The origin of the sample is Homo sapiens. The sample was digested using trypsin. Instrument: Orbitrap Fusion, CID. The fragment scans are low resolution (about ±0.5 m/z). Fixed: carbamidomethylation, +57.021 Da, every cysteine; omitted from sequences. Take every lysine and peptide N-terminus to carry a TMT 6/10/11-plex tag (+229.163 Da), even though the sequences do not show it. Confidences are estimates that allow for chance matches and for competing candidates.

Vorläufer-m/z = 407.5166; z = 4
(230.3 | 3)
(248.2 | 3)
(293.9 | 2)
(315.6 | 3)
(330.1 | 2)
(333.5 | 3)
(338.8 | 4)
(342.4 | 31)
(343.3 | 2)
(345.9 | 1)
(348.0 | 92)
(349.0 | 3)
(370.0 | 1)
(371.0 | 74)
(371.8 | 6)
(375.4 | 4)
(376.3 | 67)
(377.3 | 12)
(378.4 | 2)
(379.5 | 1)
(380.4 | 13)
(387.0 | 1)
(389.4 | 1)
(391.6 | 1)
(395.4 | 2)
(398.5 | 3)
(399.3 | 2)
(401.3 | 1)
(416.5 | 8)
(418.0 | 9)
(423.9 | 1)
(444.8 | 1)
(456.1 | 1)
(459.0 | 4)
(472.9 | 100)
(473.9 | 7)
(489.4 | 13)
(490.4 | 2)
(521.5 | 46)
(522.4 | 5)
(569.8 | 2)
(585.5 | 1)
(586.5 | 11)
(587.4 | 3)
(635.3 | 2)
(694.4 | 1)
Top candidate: LTHLHLPPLK
Confidence in the match: confident, 99%
Mods: only the fixed ones; Calculated monoisotopic mass: 1626.0387 Da; Explained intensity: 71%; Bond coverage: 4 of 9; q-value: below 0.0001; Protein's organism: Homo sapiens; Measured neutral mass: 1626.037 Da; Residues whose order the peaks leave open: L1-L6
Labelled peaks:
376.3: y1+
489.4: y2+
586.5: y3+
342.4: y4++
472.9: b6++
521.5: b7++
380.4: b8+++
418.0: b9+++
348.0: b4++ or b7+++
377.3: y1+ isotope
490.4: y2+ isotope
587.4: y3+ isotope